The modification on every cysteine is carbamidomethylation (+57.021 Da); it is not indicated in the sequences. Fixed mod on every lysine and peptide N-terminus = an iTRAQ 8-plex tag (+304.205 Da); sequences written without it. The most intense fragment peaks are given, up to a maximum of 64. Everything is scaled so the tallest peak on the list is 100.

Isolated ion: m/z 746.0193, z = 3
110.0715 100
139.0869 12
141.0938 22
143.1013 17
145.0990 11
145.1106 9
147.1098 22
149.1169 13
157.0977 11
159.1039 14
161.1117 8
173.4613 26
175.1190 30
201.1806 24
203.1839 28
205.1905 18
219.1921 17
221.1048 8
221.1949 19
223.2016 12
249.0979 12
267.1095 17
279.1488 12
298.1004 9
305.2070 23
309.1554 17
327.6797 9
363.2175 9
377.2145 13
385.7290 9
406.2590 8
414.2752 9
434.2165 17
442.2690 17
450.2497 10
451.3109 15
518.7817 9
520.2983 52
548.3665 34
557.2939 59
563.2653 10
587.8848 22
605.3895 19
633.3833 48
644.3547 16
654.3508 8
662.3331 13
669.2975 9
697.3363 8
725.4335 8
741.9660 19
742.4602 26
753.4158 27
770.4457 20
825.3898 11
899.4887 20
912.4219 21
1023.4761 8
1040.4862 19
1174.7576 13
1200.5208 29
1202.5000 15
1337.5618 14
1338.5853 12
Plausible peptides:
  TNIHEHCQSYVEMQR (confident, 99%)
Modified residues: only the fixed ones; Formula: C86[13C]7H146N29[15N]O30S2; Precursor error: -4.8 ppm; Explained intensity: 46%; Source protein: SH3 and cysteine-rich domain-containing protein 3 (STAC3, A0A8D1XWY0); Precursor neutral mass: 2235.036 Da
Peak identities:
immonium H: 110.0715
y1: 175.1190
HE-H2O internal: 249.0979
HE internal: 267.1095
b4-NH3 2+: 377.2145
b4 2+: 385.7290
b1: 406.2590
y3: 434.2165
b5 2+: 450.2497
b6 2+: 518.7817
b2: 520.2983
y4: 563.2653
a3: 605.3895
b3: 633.3833
y5: 662.3331
y10 2+: 669.2975
b9-H2O 2+: 697.3363
b4-NH3: 753.4158
b4: 770.4457
y6: 825.3898
b5: 899.4887
y7: 912.4219
y8-NH3: 1023.4761
y8: 1040.4862
y9: 1200.5208
y10: 1337.5618

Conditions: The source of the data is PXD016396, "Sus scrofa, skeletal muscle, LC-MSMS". The sample was obtained from Sus scrofa domesticus. Sample details: run type: fraction series; strain: Duroc x Landrace x Large White crossbred; material: longissimus dorsi skeletal muscle; multiplexed diets: control (1.31% lysine), lysine deficiency (0.83% lysine), lysine rescue, pooled reference; fraction: 12. Enzyme: trypsin. For these measurements the instrument was Orbitrap Fusion and fragmentation was done by HCD.